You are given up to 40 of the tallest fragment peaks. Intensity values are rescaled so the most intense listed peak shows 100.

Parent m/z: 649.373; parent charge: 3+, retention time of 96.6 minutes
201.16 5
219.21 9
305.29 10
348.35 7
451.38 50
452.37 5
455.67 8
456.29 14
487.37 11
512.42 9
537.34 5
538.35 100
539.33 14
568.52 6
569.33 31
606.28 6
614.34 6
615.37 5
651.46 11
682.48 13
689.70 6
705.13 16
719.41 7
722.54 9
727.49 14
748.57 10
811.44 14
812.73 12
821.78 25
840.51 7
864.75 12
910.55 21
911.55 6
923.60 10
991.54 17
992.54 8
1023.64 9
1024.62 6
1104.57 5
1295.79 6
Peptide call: (itraq8)-C(triox)IIEVLSNALSK(itraq8)
Confidence in the match: 0.90
Calculated mass: 1945.1015 Da
Intensity explained: 67%
Order taken from the database: S7-N8
Assigned peaks: 451.38 [y1]; 538.35 [y2]; 651.46 [y3]; 722.54 [y4]; 923.60 [y6]; 568.52 [y8²⁺]; 689.70 [y10²⁺]; 456.29 [b1]; 569.33 [b2]; 682.48 [b3]; 811.44 [b4]; 910.55 [b5]; 1023.64 [b6]; 512.42 [b6²⁺]; 1295.79 [b9]; 705.13 [b10²⁺]; 748.57 [b11²⁺]; 452.37 [y1 iso1]; 539.33 [y2 iso1]; 911.55 [b5 iso1]; 1024.62 [b6 iso1]

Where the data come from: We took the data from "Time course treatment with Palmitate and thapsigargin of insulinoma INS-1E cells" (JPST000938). The biological material was derived from Rattus rattus. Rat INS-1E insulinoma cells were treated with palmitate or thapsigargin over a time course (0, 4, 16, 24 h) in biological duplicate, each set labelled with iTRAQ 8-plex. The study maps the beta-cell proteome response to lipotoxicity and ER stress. Conditions of this sample: material: INS-1E insulinoma cells; strain: INS-1E. Proteins were digested with trypsin. Spectra from LTQ Orbitrap Velos, fragmentation method CID. MS2 resolution: low (0.5 m/z tolerance).